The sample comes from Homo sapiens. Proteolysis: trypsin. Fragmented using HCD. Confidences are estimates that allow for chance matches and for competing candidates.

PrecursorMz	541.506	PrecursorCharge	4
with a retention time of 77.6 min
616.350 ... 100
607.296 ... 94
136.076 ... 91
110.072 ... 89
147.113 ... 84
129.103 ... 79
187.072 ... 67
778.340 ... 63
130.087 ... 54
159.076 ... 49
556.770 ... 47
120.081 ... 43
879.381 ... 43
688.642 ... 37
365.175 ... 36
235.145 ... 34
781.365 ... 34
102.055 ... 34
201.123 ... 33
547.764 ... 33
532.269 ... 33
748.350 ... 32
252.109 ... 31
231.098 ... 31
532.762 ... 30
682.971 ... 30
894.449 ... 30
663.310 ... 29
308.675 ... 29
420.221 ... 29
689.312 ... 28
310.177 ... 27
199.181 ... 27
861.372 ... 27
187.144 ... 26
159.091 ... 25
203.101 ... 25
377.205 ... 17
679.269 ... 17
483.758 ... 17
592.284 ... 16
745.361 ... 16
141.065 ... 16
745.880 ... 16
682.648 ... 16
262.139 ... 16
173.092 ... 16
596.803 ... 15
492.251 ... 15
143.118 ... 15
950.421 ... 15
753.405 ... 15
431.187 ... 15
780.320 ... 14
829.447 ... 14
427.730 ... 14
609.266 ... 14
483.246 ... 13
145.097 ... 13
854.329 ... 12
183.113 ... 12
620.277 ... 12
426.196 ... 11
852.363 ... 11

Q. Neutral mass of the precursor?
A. It comes to 2161.995 Da, via (m/z − 1.00728) × 4.

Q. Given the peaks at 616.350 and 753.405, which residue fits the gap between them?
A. Delta = 137.055; match: histidine (H) (residue mass 137.059).

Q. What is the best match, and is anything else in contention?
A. VYREDDTATEETHPVSWK (confidence 99%)

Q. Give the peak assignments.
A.
ion	m/z
Imm-E	102.055
Imm-H	110.072
y_1-H2O	129.103
y_1-NH3	130.087
Imm-Y	136.076
int. TA-CO	145.097
y_1	147.113
Imm-W	159.091
int. TA	173.092
int. TE-CO	203.101
int. TE	231.098
a_2	235.145
y_5++	308.675
y_6++	377.205
y_3	420.221
y_7++	427.730
b_7-H2O++	431.187
y_8-H2O++	483.246
y_8++	492.251
y_9-H2O++	547.764
y_9++	556.770
y_10++	607.296
y_5	616.350
b_5	663.310
y_17+++	688.642
y_6	753.405
b_6	778.340
b_7-H2O	861.372
b_7	879.381
b_8	950.421

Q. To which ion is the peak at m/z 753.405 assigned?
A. At m/z 753.405 the ion is y_6, which denotes the last 6 residues (HPVSWK), charge 1+.

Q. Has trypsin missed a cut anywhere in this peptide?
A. Missed after R3; count 1.